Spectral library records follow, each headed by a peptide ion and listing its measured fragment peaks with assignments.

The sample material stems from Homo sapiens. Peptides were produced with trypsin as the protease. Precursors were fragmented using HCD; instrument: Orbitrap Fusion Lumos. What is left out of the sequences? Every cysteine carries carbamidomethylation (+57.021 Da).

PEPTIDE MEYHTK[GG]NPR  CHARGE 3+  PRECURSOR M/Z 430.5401
m/z 129.102 rel_int 437
m/z 149.044 rel_int 173
m/z 157.096 rel_int 154
m/z 175.119 rel_int 216 label y1
m/z 178.207 rel_int 275
m/z 178.227 rel_int 294
m/z 185.092 rel_int 154
m/z 188.074 rel_int 212
m/z 203.102 rel_int 205
m/z 229.118 rel_int 155
m/z 230.113 rel_int 151
m/z 233.095 rel_int 305 label a2
m/z 265.118 rel_int 163
m/z 272.172 rel_int 365 label y2
m/z 301.130 rel_int 300 label internal YH
m/z 304.163 rel_int 162
m/z 314.135 rel_int 221
m/z 342.018 rel_int 438
m/z 343.017 rel_int 250
m/z 344.185 rel_int 205
m/z 344.978 rel_int 248
m/z 359.029 rel_int 315
m/z 360.030 rel_int 999
m/z 361.027 rel_int 815
m/z 386.215 rel_int 287 label y3
m/z 412.162 rel_int 179
m/z 417.733 rel_int 220
m/z 424.729 rel_int 604 label y6-H2O++
m/z 433.735 rel_int 605 label y6++
m/z 506.262 rel_int 214 label y7-H2O++
m/z 515.266 rel_int 235 label y7++
m/z 561.774 rel_int 162
m/z 562.280 rel_int 195
m/z 570.784 rel_int 401 label y8-H2O++
m/z 579.787 rel_int 188 label y8++
m/z 628.355 rel_int 312 label y4
m/z 711.389 rel_int 150 label y5-H2O
m/z 729.401 rel_int 964 label y5
m/z 834.460 rel_int 245
m/z 866.456 rel_int 270 label y6
Estimated probability: 99%

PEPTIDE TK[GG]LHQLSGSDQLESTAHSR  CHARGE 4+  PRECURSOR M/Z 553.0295
m/z 175.119 rel_int 149 label y1
m/z 178.203 rel_int 290
m/z 178.223 rel_int 999
m/z 199.180 rel_int 144
m/z 241.136 rel_int 98
m/z 246.156 rel_int 165
m/z 266.122 rel_int 148
m/z 305.174 rel_int 115
m/z 355.608 rel_int 109
m/z 361.703 rel_int 154 label b5++
m/z 391.493 rel_int 306
m/z 399.212 rel_int 138 label y3
m/z 435.202 rel_int 169
m/z 440.734 rel_int 108
m/z 470.243 rel_int 200 label y4
m/z 484.100 rel_int 122
m/z 563.262 rel_int 277 label y10-H2O++
m/z 571.297 rel_int 208 label y5
m/z 586.735 rel_int 475
m/z 591.304 rel_int 192 label b10++
m/z 599.806 rel_int 135
m/z 643.280 rel_int 529
m/z 644.295 rel_int 196 label y12++
m/z 655.333 rel_int 166 label b11++
m/z 658.323 rel_int 525 label y6
m/z 687.819 rel_int 149 label y13++
m/z 692.302 rel_int 367
m/z 724.805 rel_int 185
m/z 725.311 rel_int 192
m/z 760.337 rel_int 149
m/z 760.849 rel_int 201
m/z 763.344 rel_int 332
m/z 771.343 rel_int 135
m/z 787.370 rel_int 410 label y7
m/z 880.449 rel_int 333
Estimated probability: 99%

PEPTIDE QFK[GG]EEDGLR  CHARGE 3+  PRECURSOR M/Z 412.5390
m/z 116.070 rel_int 79
m/z 120.080 rel_int 413 label imm F
m/z 122.142 rel_int 78
m/z 129.102 rel_int 299
m/z 130.086 rel_int 128
m/z 131.326 rel_int 84
m/z 136.075 rel_int 288
m/z 141.066 rel_int 89
m/z 141.102 rel_int 170
m/z 159.076 rel_int 262
m/z 173.520 rel_int 106
m/z 175.119 rel_int 395 label y1
m/z 178.214 rel_int 999
m/z 183.148 rel_int 117
m/z 185.095 rel_int 124
m/z 219.111 rel_int 136
m/z 230.127 rel_int 125
m/z 231.112 rel_int 298
m/z 247.645 rel_int 457
m/z 271.137 rel_int 114
m/z 288.203 rel_int 154 label y2
m/z 345.225 rel_int 680 label y3
m/z 356.193 rel_int 171
m/z 375.852 rel_int 161
m/z 424.770 rel_int 126
m/z 443.827 rel_int 142
m/z 460.253 rel_int 474 label y4
m/z 487.745 rel_int 175
m/z 571.280 rel_int 140 label y5-H2O
m/z 581.287 rel_int 114
m/z 589.296 rel_int 262 label y5
m/z 614.326 rel_int 408
m/z 717.425 rel_int 169
m/z 718.330 rel_int 163 label y6
Estimated probability: 99%

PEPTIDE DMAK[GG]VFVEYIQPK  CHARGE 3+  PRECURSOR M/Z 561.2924
m/z 147.112 rel_int 81 label y1
m/z 171.076 rel_int 466
m/z 178.217 rel_int 999
m/z 187.144 rel_int 321
m/z 219.079 rel_int 631 label a2
m/z 219.148 rel_int 200 label internal VF-CO
m/z 226.155 rel_int 98 label y2-H2O
m/z 244.165 rel_int 604 label y2
m/z 247.075 rel_int 325 label b2
m/z 247.145 rel_int 85 label internal VF
m/z 271.140 rel_int 143
m/z 277.154 rel_int 104 label internal YI
m/z 293.114 rel_int 120 label internal EY
m/z 314.183 rel_int 122 label internal AK[GG]
m/z 342.214 rel_int 166 label internal K[GG]V
m/z 354.213 rel_int 179 label y3-H2O
m/z 355.200 rel_int 172 label y3-NH3
m/z 372.225 rel_int 104 label y3
m/z 405.211 rel_int 78 label internal YIQ
m/z 413.251 rel_int 185 label internal AK[GG]V
m/z 485.308 rel_int 260 label y4
m/z 489.286 rel_int 177
m/z 543.291 rel_int 164
m/z 648.372 rel_int 543 label y5
m/z 655.388 rel_int 107
m/z 659.311 rel_int 135 label b5
m/z 710.902 rel_int 111
m/z 719.408 rel_int 73
m/z 759.399 rel_int 125 label y6-H2O
m/z 777.416 rel_int 707 label y6
m/z 782.460 rel_int 122
m/z 788.410 rel_int 75
m/z 806.387 rel_int 251 label b6
m/z 838.458 rel_int 85
m/z 876.484 rel_int 322 label y7
m/z 1023.550 rel_int 473 label y8
m/z 1034.506 rel_int 88 label b8
m/z 1122.628 rel_int 259 label y9
m/z 1123.614 rel_int 82
m/z 1631.702 rel_int 73
Estimated probability: 99%